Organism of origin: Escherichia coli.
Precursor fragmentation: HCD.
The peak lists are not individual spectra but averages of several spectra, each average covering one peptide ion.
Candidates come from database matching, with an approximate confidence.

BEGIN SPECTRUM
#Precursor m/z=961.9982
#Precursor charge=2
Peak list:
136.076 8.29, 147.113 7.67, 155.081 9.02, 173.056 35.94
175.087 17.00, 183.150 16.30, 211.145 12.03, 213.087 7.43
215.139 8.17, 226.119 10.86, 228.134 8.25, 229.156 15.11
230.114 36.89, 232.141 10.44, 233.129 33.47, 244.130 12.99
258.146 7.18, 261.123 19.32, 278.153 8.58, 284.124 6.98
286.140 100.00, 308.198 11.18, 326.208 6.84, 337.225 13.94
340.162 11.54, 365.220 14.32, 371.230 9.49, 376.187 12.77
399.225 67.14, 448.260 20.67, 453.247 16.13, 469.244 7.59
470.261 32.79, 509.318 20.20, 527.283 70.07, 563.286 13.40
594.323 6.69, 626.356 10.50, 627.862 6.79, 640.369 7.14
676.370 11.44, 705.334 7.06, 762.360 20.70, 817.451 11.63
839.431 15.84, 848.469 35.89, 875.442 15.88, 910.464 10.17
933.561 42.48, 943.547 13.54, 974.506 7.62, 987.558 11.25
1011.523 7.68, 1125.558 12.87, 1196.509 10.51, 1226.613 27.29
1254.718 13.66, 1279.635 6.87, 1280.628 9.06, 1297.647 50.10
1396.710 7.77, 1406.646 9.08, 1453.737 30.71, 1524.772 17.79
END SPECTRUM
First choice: [+43.0058]-ELLAGVATNTAYLDGLMK
Assignment confidence: 99%
Not ruled out: n/a
Chemical formula: C84H139N21O28S; Monoisotopic mass: 1921.9819 Da; Bond coverage: 16 of 17; Protein: Transcription antitermination protein NusB (nusB, P0A780); Species: Escherichia coli; Residues whose order the peaks leave open: G15-L16
Fragment annotation: {"imm(Y)": 136.076, "y1": 147.113, "b1": 173.056, "int. AGV": 228.134, "a2": 258.146, "y2": 278.153, "b2": 286.140, "a3": 371.230, "b3": 399.225, "y4": 448.260, "b4": 470.261, "b5": 527.283, "y5": 563.286, "b6": 626.356, "y6": 676.370, "y7": 839.431, "y8": 910.464, "y9": 1011.523, "y10": 1125.558, "y11": 1226.613, "y12-H2O": 1279.635, "y12-NH3": 1280.628, "y12": 1297.647, "y13": 1396.710, "y14": 1453.737, "y15": 1524.772}